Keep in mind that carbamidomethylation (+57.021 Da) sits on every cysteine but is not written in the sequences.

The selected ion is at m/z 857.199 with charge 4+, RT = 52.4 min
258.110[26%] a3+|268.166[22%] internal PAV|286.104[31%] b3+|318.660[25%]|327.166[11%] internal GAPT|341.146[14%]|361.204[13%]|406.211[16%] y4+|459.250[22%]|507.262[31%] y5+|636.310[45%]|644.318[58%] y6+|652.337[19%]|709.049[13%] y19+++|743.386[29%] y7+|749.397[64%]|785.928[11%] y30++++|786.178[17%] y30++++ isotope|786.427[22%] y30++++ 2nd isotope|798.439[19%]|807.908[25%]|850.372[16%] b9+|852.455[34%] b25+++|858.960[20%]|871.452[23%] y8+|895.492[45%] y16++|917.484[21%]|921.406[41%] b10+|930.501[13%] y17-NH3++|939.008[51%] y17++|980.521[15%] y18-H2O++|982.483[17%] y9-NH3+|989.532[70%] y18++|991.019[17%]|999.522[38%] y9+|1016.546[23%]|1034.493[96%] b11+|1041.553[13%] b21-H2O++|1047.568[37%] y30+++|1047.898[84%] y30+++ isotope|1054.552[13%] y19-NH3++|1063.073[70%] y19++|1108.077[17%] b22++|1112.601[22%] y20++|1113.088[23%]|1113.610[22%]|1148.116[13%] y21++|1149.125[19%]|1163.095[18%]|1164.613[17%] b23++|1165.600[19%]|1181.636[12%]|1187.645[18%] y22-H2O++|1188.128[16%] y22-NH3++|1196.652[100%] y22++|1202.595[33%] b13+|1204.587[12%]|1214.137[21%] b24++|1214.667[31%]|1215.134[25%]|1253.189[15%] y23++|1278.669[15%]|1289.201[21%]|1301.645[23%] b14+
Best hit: [+42.0106]-DGAPTGATHAIPAVFTSPIRPDIVQQVHTGMAK
Posterior probability: 30%

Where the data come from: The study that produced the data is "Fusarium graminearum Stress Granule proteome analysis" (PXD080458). Biological source: Fusarium graminearum. The study characterises heat shock-induced stress granule-like structures in the wheat pathogen Fusarium graminearum, using purification followed by RNA-seq and proteomics. Proteins in the stress granule-enriched fraction were compared with whole-cell lysate under heat shock to find putative stress granule components, such as the mRNA export factor FgYra1. Sample details: extract: stress granule-enriched fraction. The proteins were cleaved with trypsin. Measurements were performed with Q Exactive as the instrument.